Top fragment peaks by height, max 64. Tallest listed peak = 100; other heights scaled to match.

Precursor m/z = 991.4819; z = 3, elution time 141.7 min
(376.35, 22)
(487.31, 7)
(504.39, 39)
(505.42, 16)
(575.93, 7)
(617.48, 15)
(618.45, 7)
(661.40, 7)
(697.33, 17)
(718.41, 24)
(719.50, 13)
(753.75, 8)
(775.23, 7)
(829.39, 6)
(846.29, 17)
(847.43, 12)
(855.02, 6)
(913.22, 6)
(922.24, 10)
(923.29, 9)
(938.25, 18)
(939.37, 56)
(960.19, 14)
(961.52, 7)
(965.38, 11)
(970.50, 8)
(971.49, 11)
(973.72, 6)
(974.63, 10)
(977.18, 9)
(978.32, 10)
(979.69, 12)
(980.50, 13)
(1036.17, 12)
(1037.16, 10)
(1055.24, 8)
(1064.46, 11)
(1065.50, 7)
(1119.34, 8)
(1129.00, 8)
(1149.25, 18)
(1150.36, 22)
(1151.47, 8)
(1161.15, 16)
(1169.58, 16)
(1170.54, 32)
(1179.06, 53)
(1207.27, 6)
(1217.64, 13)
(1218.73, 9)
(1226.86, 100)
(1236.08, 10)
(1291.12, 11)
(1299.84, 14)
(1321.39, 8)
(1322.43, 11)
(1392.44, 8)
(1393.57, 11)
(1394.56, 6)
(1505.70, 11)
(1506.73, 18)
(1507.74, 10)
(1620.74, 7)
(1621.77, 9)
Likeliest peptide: [+229.1629]-EDGEDFNLGDALDSSNSMQTIQK[+229.1629] (99%)
Modifications: a TMT 6/10/11-plex tag on the N-terminus and a TMT 6/10/11-plex tag on K23
Cleavages seen: 10 of 22
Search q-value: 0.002
Organism: Homo sapiens
Cleavage: one end was not made by the enzyme
Order not fixed by the main ion series: E1-D5, N7-D10, S14-Q19
Ion assignments:
y1: 376.35
y2-NH3: 487.31
y2: 504.39
y2 isotope: 505.42
y3: 617.48
y3 isotope: 618.45
b10++: 661.40
y4: 718.41
y4 isotope: 719.50
b12++: 753.75
b5: 775.23
y5-NH3: 829.39
b6: 922.24
y16-H2O++: 960.19
b20-H2O++: 1169.58
b10: 1321.39
b11: 1392.44
b12: 1505.70
b13: 1620.74

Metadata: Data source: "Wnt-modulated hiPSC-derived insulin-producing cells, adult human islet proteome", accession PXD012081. The sample under study is from Homo sapiens. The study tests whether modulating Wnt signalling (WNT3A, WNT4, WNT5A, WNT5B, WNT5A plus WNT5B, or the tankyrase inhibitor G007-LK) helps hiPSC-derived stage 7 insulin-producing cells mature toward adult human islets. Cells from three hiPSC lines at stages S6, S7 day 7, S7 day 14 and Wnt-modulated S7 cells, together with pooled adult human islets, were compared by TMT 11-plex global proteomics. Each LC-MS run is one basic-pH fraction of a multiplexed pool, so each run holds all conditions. Sample conditions: run type: fraction series; material: hiPSC-derived pancreatic endocrine cells and adult pancreatic islets (mixed in TMT pool); extract: basic pH reversed-phase peptide fraction. For digestion, trypsin was used. Run on Orbitrap Fusion, fragmented with CID. Fragment masses are of low resolution, good to about 0.5 m/z.